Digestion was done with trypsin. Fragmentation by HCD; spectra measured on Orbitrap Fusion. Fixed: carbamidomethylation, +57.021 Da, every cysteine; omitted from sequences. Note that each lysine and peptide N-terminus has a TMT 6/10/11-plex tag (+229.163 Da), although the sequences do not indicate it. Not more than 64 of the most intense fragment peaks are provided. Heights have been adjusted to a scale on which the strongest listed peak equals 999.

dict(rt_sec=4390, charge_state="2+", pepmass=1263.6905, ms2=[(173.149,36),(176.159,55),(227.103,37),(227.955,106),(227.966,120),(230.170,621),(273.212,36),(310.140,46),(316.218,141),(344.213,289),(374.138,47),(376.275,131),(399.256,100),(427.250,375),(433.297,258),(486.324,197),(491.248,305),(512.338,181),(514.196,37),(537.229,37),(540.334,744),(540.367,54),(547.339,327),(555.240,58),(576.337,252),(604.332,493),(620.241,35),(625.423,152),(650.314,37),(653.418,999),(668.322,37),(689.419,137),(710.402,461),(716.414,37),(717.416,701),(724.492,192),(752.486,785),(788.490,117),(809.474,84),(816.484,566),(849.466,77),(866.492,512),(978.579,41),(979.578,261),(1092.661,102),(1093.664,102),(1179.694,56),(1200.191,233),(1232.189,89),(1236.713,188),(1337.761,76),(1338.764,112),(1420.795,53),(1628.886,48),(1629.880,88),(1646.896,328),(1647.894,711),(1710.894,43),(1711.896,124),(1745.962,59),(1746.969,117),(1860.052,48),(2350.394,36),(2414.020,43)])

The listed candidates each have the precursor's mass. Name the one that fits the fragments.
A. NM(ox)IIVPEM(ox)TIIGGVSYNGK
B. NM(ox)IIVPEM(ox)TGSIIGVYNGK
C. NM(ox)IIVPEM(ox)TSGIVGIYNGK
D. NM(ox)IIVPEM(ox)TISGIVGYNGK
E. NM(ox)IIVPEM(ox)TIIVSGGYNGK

B. b and y ion matches: 12 for A, 17 for B, 15 for C, 14 for D and 12 for E.

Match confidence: 99%
Fragment matches: b4-64 653.42 | b5-64 752.49 | b3-64 540.33 | b4 717.42 | tag ion 230.17 | b5 816.48 | y6 866.49 | b3 604.33 | y4 710.40 | b2-64 427.25 | y14-64 1646.90 | y3 547.34 | b2 491.25 | b1 344.21 | y7 979.58 | y2 433.30 | a3 576.34 | y10 1236.71 | a1 316.22 | a4 689.42 | y1 376.28 | a5 788.49 | y15-64 13C 1746.97 | y11 13C 1338.76 | y8 13C 1093.66 | y8 1092.66 | y5 809.47 | y6-17 849.47 | y11 1337.76 | y15-64 1745.96 | y9 1179.69 | y12-64 1420.80 | int PEM(ox) 374.14 | y14 1710.89 | b7-64 978.58 | int PE 227.10